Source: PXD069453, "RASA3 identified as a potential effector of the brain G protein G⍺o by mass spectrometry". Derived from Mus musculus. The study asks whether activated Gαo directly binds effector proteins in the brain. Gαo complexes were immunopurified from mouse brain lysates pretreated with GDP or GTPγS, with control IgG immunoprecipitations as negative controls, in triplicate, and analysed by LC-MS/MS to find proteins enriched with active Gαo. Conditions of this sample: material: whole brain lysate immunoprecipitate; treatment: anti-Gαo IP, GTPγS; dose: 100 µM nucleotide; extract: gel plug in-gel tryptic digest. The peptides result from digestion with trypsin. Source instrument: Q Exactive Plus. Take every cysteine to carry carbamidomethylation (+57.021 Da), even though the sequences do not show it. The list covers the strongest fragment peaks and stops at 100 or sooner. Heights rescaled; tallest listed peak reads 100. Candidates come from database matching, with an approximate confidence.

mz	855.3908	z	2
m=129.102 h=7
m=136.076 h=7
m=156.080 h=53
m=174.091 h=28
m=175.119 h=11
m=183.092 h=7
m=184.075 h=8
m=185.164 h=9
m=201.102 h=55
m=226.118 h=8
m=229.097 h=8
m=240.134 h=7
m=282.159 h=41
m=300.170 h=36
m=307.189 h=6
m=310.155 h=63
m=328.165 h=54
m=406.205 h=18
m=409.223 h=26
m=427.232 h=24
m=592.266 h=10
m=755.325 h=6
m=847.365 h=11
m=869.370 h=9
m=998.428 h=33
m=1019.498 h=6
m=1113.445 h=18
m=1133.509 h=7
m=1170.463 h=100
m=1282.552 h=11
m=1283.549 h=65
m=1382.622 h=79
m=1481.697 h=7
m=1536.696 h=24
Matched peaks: imm. Y at 136.076 | y1 at 175.119 | a1 at 201.102 | b1 at 229.097 | a2 at 300.170 | b2-H2O at 310.155 | b2 at 328.165 | y4 at 406.205 | b3-H2O at 409.223 | b3 at 427.232 | y6 at 592.266 | y7 at 755.325 | y8 at 869.370 | y9 at 998.428 | y10 at 1113.445 | y11 at 1170.463 | y12 at 1283.549 | y13 at 1382.622 | y14 at 1481.697
What it could be:
  [Acetyl]-WVVIGDENYGEGSSR | 75%